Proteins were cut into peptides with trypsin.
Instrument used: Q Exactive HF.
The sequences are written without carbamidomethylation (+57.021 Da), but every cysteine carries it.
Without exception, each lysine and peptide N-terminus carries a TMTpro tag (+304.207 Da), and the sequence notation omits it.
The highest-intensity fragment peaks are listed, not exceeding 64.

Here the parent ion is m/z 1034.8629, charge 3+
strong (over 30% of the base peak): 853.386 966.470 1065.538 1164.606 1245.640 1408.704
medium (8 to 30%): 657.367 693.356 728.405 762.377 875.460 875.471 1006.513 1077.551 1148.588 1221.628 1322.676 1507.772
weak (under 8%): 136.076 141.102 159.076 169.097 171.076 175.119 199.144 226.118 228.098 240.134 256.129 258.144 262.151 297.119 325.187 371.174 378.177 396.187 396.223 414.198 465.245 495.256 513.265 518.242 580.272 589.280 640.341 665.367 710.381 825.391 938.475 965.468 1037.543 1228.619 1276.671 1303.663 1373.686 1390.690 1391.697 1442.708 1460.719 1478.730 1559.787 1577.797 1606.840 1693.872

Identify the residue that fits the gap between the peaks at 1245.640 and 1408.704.
The separation is 163.064, consistent with tyrosine (Y) at residue mass 163.063.

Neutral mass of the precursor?
3101.567 Da, calculated as (m/z − 1.00728) × 3.

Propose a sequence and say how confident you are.
CDLCLVVGTSSVVYPAAMFAPQVASR, 0.99

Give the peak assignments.
y1 175.119
y2 262.151
y6 657.367
y7 728.405
y8 875.471
y9 1006.513
y10 1077.551
y11 1148.588
y12 1245.640
y13 1408.704
y14 1507.772
y15 1606.840
y16 1693.872
b1 465.245
b2 580.272
b3 693.356
b4 853.386
b5 966.470
b6 1065.538
b7 1164.606
b8 1221.628
b9 1322.676
y6-NH3 640.341
y12-NH3 1228.619
y13-H2O 1390.690
b10-H2O 1391.697
b11-H2O 1478.730
b12-H2O 1577.797
a3 665.367
a4 825.391
a5 938.475
a6 1037.543
PA-CO internal 141.102
GT internal 159.076
PA internal 169.097
VV internal 199.144
PQ internal 226.118
PAA internal 240.134
VGT internal 258.144
PQV internal 325.187
PAAM internal 371.174
APQV internal 396.223
PAAMF internal 518.242
PAAMFA internal 589.280
imm Y 136.076

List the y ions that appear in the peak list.
y1, y2, y6, y7, y8, y9, y10, y11, y12, y13, y14, y15 and y16.

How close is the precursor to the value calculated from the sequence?
The m/z should be 1034.8630 in theory, so the error is -0.1 ppm.